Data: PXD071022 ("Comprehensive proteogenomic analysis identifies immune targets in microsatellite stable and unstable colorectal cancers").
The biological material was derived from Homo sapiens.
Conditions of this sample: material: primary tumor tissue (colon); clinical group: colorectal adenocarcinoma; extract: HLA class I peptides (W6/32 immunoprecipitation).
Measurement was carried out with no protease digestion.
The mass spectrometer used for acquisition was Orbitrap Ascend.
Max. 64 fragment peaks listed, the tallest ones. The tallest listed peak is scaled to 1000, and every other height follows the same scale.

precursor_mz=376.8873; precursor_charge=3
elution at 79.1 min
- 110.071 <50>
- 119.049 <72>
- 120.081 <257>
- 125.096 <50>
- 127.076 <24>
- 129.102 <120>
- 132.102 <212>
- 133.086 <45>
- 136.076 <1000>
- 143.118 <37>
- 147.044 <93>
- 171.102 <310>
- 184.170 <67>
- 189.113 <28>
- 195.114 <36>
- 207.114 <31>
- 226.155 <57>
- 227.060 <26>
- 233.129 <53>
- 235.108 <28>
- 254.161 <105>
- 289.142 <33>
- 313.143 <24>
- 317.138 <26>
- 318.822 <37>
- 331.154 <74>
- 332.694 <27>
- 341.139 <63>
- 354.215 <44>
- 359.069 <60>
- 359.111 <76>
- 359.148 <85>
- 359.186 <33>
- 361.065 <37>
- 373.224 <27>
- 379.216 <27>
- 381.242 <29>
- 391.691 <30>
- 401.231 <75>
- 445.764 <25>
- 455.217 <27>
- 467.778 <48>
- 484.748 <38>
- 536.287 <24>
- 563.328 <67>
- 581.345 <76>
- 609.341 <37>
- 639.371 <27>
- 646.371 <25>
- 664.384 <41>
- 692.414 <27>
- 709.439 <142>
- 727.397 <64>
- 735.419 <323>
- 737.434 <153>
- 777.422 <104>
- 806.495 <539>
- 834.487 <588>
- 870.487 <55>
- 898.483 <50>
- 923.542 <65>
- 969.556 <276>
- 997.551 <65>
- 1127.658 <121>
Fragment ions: 136.076 (imm(Y)), 735.419 (internal-PKFKYA), 969.556 (a8), 120.081 (imm(F)), 132.102 (y1), 997.551 (b8), 870.487 (a7), 233.129 (a2), 898.483 (b7), 664.384 (b5), 195.114 (b3++), 373.224 (internal-PKF), 332.694 (b5++), 646.371 (b5-H2O), 536.287 (b4)
Assignment: YPKFKYAVL [near certain]
Mods: none
Precursor error: +1.9 ppm
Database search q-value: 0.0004
Protein's organism: Homo sapiens
Precursor neutral mass: 1127.640 Da
Residues whose order the peaks leave open: Y1-K3, Y6-A7